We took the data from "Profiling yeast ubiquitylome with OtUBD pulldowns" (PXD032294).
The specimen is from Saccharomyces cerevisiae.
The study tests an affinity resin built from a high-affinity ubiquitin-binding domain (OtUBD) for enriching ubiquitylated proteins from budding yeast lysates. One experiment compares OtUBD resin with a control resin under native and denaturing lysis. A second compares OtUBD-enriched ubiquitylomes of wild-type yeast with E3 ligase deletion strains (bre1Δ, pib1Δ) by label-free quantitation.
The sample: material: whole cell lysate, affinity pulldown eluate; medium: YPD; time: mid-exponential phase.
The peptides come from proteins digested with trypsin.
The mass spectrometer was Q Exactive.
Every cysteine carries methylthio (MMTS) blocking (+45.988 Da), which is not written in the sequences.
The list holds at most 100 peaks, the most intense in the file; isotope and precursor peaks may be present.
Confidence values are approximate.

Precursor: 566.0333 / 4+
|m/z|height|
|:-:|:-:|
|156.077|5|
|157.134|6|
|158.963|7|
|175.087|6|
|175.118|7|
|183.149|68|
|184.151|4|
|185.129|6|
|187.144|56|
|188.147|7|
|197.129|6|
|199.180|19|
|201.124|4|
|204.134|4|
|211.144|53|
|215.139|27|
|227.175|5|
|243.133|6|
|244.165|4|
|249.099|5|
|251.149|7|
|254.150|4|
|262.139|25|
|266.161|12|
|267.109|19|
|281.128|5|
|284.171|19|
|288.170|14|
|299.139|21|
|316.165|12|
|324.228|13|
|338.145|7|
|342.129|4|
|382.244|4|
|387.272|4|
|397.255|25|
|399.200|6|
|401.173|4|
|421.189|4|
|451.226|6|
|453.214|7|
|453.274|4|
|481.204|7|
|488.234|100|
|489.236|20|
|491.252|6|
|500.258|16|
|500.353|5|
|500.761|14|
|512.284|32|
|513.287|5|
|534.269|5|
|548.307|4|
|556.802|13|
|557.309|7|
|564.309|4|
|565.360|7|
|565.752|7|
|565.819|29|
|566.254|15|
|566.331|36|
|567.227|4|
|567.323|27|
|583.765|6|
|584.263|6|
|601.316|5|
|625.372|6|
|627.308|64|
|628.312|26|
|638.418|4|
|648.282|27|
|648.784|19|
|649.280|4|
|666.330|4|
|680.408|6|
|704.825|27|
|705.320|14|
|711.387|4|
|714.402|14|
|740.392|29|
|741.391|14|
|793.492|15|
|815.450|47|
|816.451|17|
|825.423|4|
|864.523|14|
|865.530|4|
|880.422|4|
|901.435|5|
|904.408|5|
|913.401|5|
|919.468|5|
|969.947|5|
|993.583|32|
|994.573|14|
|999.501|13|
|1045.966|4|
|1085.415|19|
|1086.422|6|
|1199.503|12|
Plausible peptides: {"IPIIENM(+15.99)AHEDELIDDLHK": 0.99}
PTMs: oxidation on M7
Mass error: -0.2 ppm
Intensity explained: 30%
Protein's organism: Saccharomyces cerevisiae
Residues the ladder does not order: I1-P2, I4-E12, H18-K19
Peak annotations:
183.149  a2
627.308  y5
211.144  b2
512.284  y4
740.392  y6
704.825  b12^2
628.312  y5 isotope
397.255  y3
284.171  y2
741.391  y6 isotope
705.320  b12^2 isotope
324.228  b3
266.161  y2-H2O
481.204  internal DDLH
338.145  internal AHE
513.287  y4 isotope
184.151  a2 isotope